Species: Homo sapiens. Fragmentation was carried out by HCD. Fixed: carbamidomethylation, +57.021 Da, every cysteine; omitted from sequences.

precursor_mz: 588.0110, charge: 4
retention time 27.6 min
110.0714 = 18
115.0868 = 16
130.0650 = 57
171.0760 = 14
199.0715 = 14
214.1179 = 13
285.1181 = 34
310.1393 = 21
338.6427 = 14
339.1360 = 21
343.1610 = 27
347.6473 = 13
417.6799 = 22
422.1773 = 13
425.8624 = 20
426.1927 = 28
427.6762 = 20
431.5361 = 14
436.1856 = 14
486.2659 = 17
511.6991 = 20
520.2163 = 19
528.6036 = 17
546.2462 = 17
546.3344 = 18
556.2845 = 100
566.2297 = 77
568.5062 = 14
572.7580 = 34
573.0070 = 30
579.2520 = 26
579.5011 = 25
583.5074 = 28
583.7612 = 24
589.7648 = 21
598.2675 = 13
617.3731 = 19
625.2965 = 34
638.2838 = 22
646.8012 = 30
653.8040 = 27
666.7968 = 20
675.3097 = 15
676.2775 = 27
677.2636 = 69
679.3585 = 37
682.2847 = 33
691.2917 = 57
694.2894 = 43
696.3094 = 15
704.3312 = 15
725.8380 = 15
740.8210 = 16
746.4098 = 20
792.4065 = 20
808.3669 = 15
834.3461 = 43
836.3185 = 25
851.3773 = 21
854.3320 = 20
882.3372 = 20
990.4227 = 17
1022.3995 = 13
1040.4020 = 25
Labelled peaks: 285.1181 y2 +HE | 422.1773 y3 +H | 566.2297 y5 +GS | 694.2894 y6 +Q | 347.6473 y6^2 | 851.3773 y7 +R(+0.98) | 426.1927 y7^2 | 598.2675 y11^2 | 646.8012 y12^2 +P | 431.5361 y12^3 | 675.3097 y13^2 +G | 725.8380 y14^2 +T | 546.2462 y15^3 +W | 676.2775 y6-H2O | 677.2636 y6-NH3 | 338.6427 y6-H2O^2 | 339.1360 y6-NH3^2 | 834.3461 y7-NH3 | 417.6799 y7-NH3^2 | 589.7648 y11-NH3^2 | 638.2838 y12-NH3^2 | 666.7968 y13-NH3^2 | 199.0715 b2-NH3 | 882.3372 b8-NH3 | 1040.4020 b10-NH3 | 520.2163 b10-H2O^2 | 691.2917 b14-H2O^2 | 740.8210 b15-H2O^2 | 583.5074 precursor-H2O^4 | 343.1610 int. TGPS | 110.0714 imm(H) | 583.7612 precursor-H2O^4+i
Best hit: QSESSHGWTGPSTGVR(+0.98)QGSHHE
Probability: 90%
PTMs: citrullination on R16; Formula: C96H141N33O37; Calculated mass: 2348.0166 Da; Precursor error: -0.7 ppm; Observed mass: 2348.015 Da